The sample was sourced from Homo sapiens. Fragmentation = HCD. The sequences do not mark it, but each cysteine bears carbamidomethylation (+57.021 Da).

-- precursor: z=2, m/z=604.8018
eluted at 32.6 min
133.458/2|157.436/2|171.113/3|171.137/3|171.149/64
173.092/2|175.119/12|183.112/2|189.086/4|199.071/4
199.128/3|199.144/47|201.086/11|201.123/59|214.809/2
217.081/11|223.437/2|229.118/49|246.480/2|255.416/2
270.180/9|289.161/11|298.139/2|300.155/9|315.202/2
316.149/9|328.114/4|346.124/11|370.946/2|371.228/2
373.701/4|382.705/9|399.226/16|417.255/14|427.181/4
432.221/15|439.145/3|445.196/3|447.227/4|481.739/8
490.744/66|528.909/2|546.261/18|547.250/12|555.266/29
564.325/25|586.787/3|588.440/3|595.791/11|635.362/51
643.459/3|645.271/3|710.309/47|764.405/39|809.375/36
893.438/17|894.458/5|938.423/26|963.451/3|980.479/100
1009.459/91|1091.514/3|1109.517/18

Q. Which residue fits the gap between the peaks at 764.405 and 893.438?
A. The spacing comes out at 129.033. That corresponds to glutamate (E), residue mass 129.043.

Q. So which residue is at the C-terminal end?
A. Arginine, R.

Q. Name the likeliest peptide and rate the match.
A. VESEEAFKNR
Match probability: 99%

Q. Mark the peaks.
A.
y1	175.119
y2	289.161
y3	417.255
y4	564.325
y5	635.362
y6	764.405
y6++	382.705
y7	893.438
y7++	447.227
y8	980.479
y8++	490.744
y9	1109.517
y9++	555.266
b2	229.118
b3	316.149
b4	445.196
b6	645.271
y6-H2O++	373.701
y8-NH3	963.451
y8-H2O++	481.739
y9-H2O	1091.514
y9-H2O++	546.261
b3-H2O	298.139
b4-H2O	427.181
a2	201.123
precursor-H2O++	595.791
int EA-CO	173.092
int ES-CO	189.086
int ES-H2O	199.071
int EA	201.086
int ES	217.081
int ESE-H2O	328.114
int ESE	346.124

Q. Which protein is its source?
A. Mortality factor 4-like protein 2 (MORF4L2, Q15014), residues 109 to 118.